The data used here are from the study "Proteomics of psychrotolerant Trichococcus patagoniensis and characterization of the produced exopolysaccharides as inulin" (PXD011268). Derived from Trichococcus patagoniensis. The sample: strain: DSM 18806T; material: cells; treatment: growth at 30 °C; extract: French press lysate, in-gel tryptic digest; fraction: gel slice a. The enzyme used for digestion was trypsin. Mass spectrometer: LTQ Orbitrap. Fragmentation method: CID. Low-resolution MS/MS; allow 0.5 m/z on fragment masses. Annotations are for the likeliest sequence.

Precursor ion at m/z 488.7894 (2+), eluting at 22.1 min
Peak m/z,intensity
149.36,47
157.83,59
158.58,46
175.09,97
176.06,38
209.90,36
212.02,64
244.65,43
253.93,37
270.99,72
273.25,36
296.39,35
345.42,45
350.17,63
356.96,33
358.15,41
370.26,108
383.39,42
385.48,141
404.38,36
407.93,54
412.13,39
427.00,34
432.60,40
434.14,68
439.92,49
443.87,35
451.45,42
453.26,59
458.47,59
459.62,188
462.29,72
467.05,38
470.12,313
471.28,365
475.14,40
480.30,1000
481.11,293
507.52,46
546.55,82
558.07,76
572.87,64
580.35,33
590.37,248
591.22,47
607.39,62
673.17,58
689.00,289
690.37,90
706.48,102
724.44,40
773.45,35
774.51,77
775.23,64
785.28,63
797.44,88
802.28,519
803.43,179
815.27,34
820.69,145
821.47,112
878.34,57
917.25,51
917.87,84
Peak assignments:
mz,ion
175.09,y1
370.26,y3-NH3
590.37,b5
591.22,b5 M+1
706.48,y6
802.28,b7
803.43,b7 M+1
820.69,y7
Best match: RNTFAVLR [secure]
Monoisotopic mass: 975.5614 Da; Precursor error: +2.9 ppm; Bonds covered: 4 of 7; Source protein: N-acetylmuramoyl-L-alanine amidase (C8U37_102149, A0A2T5IQF5); Residues: 769-776; Protein's organism: Trichococcus patagoniensis; Measured neutral mass: 975.564 Da; Stretches of unproven order: T3-A5, V6-L7